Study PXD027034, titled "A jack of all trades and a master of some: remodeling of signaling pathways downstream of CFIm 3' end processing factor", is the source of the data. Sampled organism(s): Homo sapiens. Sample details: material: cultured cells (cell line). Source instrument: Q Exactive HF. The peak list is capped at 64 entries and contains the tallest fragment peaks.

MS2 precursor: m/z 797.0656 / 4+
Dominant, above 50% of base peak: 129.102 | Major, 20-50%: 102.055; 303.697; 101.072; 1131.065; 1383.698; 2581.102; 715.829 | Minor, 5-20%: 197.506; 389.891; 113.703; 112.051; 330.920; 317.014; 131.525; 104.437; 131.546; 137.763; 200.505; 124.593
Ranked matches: no peptide assigned
Measured neutral mass: 3184.233 Da